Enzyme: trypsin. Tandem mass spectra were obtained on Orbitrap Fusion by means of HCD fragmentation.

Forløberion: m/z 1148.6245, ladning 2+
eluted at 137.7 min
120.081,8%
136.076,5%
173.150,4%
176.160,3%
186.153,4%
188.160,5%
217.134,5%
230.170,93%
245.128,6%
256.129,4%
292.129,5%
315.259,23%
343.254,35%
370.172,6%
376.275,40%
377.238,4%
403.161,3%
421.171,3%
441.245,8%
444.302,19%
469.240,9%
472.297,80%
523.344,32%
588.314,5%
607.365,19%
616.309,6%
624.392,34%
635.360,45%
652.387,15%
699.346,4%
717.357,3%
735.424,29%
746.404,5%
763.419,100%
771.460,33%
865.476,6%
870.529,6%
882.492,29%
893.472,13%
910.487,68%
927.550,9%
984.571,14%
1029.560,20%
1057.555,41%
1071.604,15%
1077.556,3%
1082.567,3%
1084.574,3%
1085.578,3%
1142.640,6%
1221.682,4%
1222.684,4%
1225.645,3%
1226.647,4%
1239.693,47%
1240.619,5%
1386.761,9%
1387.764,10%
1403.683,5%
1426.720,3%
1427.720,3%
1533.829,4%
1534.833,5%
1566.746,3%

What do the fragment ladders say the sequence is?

Precursor record: m/z 1148.6245 | charge 2+ | neutral mass 2295.234 Da.

Take water plus a proton (19.018) as the start and read the y series from the C-terminus:
y1 376.275: +357.257 = K(+229.16)
y2 523.344: +147.069 = F
y3 624.392: +101.048 = T
y4 771.460: +147.068 = F
y5 870.529: +99.069 = V
y6 927.550: +57.021 = G
y7 984.571: +57.021 = G
y8 1071.604: +87.033 = S
y9 1142.640: +71.036 = A
y10 1239.693: +97.053 = P
y11 1386.761: +147.068 = F
y12 1533.829: +147.068 = F
Whole peptide (MH+) minus the last y ion: 762.41 = an unresolved gap

b ladder, starting at 1.007 for a proton, read from the N-terminus:
b1 343.254: +342.247 = L/I with the terminal +229.16
b2 472.297: +129.043 = E
b3 635.360: +163.063 = Y
b4 763.419: +128.059 = Q
b5 910.487: +147.068 = F
b6 1057.555: +147.068 = F
b8 1225.645: +168.090 = a gap (could be A + P, in either order)
b ion 1426.720: +201.075 = a gap (could be N + S, in either order)

[+229.1629]-LEYQFFPASGGVFTFK[+229.1629] matches; calculated mass 2295.235 Da. Telling L from I takes more than these masses.

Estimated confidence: 0.99
Matched peaks:
- y1+, 376.275
- y2+, 523.344
- y3+, 624.392
- y4+, 771.460
- y5+, 870.529
- y6+, 927.550
- y7+, 984.571
- y8+, 1071.604
- y9+, 1142.640
- y10+, 1239.693
- y11+, 1386.761
- y12+, 1533.829
- b1+, 343.254
- b2+, 472.297
- b3+, 635.360
- b4+, 763.419
- b5+, 910.487
- b6+, 1057.555
- b8+, 1225.645
- b11+, 1426.720
- y10-H2O+, 1221.682
- a1+, 315.259
- a2+, 444.302
- a3+, 607.365
- a4+, 735.424
- a5+, 882.492
- a6+, 1029.560
- FP-CO internal, 217.134
- FP internal, 245.128
- PAS internal, 256.129
- YQ internal, 292.129
- PASGG internal, 370.172
- EYQ-H2O internal, 403.161
- EYQ internal, 421.171
- PASGGV internal, 469.240
- Imm-F, 120.081
- Imm-Y, 136.076
- cleaved tag, 230.170
- y10-H2O+ M+1, 1222.684
- b8+ M+1, 1226.647
- y11+ M+1, 1387.764
- b11+ M+1, 1427.720
- y12+ M+1, 1534.833